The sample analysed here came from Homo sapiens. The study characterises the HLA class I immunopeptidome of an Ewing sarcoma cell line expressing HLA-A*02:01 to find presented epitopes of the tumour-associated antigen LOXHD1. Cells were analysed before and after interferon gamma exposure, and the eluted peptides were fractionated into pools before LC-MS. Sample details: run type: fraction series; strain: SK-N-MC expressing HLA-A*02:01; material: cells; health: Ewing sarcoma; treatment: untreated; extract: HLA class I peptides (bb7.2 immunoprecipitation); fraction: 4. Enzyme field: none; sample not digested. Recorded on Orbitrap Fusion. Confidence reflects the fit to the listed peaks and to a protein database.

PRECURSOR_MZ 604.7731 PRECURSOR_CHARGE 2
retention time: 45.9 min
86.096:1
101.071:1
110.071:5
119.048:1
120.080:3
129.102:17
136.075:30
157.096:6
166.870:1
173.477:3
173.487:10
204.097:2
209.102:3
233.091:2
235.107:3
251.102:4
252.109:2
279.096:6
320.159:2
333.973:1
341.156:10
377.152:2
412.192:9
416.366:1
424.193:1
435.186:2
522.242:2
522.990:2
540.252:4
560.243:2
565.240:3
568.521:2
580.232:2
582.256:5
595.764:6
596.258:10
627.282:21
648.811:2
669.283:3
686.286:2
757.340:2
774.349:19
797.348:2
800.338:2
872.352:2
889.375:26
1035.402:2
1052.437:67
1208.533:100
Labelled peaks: {"204.097": "y2 +NA", "341.156": "y3 +H", "412.192": "y4 +A", "540.252": "y5 +Q", "627.282": "y6 +S", "774.349": "y7 +F", "889.375": "y8 +D", "1052.437": "y9 +Y", "157.096": "b2 +GV", "320.159": "b3 +Y", "435.186": "b4 +D", "582.256": "b5 +F", "669.283": "b6 +S", "797.348": "b7 +Q", "560.243": "b10 2+ +AHN", "872.352": "y8-NH3", "1035.402": "y9-NH3", "129.102": "a2", "595.764": "precursor-H2O 2+", "596.258": "precursor-NH3 2+", "1208.533": "precursor", "209.102": "internal AH", "235.107": "internal FS", "251.102": "internal YD-CO", "252.109": "internal HN", "279.096": "internal YD", "424.193": "internal SQAH", "101.071": "immonium Q", "110.071": "immonium H", "120.080": "immonium F", "136.075": "immonium Y"}
Sequences that fit:
- GVYDFSQAHNA [99%]
Modifications: none | Formula: C53H73N15O18 | Monoisotopic mass: 1207.5258 Da | Mass error: +4.8 ppm | Matched intensity: 90% | Cleavages seen: 9 of 10 | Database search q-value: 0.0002 | Source protein: Melanoma-associated antigen D1 (MAGED1, Q9Y5V3) | Protein positions: 90-100 | Stretches of unproven order: G1-V2